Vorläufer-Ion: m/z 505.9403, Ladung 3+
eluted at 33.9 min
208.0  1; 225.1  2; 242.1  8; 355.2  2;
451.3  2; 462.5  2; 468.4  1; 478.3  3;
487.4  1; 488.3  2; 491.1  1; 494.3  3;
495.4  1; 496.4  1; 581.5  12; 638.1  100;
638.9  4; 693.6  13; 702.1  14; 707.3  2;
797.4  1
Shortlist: {"IQLFLH[Carbamidomethyl]GGDFGVR": "leaning"}
Annotation: y4 (478.3), y7 (707.3), y10++ (581.5), y11++ (638.1), y12++ (702.1), b2 (242.1), b2-NH3 (225.1)

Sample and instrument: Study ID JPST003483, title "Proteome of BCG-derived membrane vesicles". Sampled organism(s): Mycobacterium tuberculosis variant bovis BCG. Sample details: strain: BCG; material: membrane vesicles; extract: SDS-PAGE in-gel tryptic digest. Peptides were produced with trypsin as the protease. Instrument: LTQ Orbitrap Velos Pro. Expect fragment mass errors of up to 0.5 m/z.